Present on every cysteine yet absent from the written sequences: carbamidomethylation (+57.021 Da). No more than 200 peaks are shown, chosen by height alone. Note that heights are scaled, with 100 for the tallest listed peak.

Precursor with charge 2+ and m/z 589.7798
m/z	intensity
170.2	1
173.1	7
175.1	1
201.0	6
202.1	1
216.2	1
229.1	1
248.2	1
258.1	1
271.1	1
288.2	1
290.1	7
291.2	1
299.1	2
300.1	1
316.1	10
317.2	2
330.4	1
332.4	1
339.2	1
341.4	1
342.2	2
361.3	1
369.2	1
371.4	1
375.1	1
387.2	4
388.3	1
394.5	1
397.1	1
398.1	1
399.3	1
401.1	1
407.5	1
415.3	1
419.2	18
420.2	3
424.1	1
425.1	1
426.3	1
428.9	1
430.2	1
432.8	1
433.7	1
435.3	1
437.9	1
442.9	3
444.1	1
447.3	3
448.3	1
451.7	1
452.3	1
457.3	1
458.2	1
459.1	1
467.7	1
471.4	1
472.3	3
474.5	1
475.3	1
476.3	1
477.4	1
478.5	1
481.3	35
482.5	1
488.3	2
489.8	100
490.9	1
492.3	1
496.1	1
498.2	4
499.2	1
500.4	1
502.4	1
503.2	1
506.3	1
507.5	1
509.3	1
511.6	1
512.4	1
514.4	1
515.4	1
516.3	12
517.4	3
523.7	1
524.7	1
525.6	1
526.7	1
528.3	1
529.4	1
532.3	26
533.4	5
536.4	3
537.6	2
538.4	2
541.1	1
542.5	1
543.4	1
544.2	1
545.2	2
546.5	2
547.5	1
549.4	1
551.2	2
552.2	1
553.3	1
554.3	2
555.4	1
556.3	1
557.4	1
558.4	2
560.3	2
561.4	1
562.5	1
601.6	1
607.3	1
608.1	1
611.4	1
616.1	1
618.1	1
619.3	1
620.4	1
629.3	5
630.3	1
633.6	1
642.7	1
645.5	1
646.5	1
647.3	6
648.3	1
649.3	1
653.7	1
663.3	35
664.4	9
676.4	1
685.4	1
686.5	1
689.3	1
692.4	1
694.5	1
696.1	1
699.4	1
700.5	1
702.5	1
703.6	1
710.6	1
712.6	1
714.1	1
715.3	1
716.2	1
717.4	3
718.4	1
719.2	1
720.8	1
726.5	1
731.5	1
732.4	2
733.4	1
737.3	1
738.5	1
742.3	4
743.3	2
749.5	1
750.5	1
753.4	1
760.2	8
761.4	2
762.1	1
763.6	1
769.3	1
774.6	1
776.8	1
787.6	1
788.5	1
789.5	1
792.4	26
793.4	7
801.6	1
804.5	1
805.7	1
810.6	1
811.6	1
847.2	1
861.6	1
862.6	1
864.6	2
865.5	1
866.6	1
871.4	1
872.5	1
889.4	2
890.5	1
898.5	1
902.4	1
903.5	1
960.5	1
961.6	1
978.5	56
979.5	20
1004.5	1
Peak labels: y2 (290.1); y3 (419.2); y4 (532.3); y5 (663.3); y6 (792.4); y7 (978.5); y7²⁺ (489.8); b2 (201.0); b3 (387.2); b4 (516.3); b5 (647.3); b6 (760.2); b7 (889.4); b4-H2O (498.2); b5-H2O (629.3); b6-H2O (742.3); a2 (173.1); a4 (488.3); b3+i (388.3); y3+i (420.2); b4-H2O+i (499.2); b4+i (517.4); y4+i (533.4); b5-H2O+i (630.3); b5+i (648.3); y5+i (664.4); b6-H2O+i (743.3); b6+i (761.4); y6+i (793.4); b7+i (890.5); y7+i (979.5)
Proposed sequence: SIWEMLEDR
Chance of being right: 0.99
Modified residues: none
Elemental formula: C51H79N13O17S
Calculated mass: 1177.5438 Da
Error: +1.1 ppm
Share of listed intensity explained: 66%
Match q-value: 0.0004
Protein's organism: Mesomycoplasma hyopneumoniae
Precursor neutral mass: 1177.545 Da
Order taken from the database: S1-I2, D8-R9

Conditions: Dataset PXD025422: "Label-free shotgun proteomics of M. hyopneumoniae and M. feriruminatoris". The study's record names Mesomycoplasma hyopneumoniae 232 and Mycoplasma feriruminatoris. Conditions of this sample: strain: 232; material: cells; medium: Hayflick medium without glucose with 0.5% sodium pyruvate; time: 48 h growth. Enzyme: trypsin. Tandem mass spectra were obtained on LTQ Orbitrap Velos by means of CID fragmentation. Fragment tolerance: 0.5 m/z.